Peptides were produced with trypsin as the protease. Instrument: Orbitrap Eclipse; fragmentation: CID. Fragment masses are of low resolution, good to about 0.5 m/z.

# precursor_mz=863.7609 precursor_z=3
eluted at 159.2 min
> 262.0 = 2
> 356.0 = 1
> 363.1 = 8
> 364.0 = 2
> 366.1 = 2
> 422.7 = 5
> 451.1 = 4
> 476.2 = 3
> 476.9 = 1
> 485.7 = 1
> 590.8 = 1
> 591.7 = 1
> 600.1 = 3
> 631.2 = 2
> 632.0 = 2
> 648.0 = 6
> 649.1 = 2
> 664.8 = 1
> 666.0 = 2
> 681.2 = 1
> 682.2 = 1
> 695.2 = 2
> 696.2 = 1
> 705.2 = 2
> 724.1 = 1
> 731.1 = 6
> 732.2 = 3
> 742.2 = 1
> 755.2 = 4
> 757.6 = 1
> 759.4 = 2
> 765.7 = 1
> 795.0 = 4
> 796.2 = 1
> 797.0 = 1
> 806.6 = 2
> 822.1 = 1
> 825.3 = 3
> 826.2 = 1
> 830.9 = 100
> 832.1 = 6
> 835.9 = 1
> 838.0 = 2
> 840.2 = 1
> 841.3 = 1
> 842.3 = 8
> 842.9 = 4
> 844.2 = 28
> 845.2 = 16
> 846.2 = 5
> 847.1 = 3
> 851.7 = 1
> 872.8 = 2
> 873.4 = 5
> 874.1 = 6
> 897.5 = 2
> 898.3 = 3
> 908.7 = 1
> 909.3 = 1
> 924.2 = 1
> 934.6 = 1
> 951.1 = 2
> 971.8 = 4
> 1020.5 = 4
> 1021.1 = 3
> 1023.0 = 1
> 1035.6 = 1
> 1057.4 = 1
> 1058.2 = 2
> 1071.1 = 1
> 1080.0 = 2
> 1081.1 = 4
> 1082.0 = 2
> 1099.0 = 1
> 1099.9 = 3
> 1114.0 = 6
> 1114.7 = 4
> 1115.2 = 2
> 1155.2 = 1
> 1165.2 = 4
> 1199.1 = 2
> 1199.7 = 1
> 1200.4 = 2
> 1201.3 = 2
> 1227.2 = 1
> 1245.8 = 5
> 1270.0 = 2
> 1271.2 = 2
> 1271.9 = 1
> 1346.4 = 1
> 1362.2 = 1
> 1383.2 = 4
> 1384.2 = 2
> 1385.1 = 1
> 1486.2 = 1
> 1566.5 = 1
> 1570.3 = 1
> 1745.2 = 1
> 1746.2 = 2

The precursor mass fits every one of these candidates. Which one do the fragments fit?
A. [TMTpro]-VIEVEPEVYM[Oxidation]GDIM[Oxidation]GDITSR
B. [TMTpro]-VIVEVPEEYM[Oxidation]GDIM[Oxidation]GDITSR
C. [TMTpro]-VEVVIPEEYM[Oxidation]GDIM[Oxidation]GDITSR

It is C, [TMTpro]-VEVVIPEEYM[Oxidation]GDIM[Oxidation]GDITSR.

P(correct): 99%
Annotation:
844.2: b5
845.2: b5 13C
363.1: y3
731.1: b4
1114.0: b17++
648.0: y6
873.4: y15++
795.0: y7
755.2: b10++
732.2: b4 13C
632.0: b3
649.1: y6 13C
364.0: y3 13C
796.2: y7 13C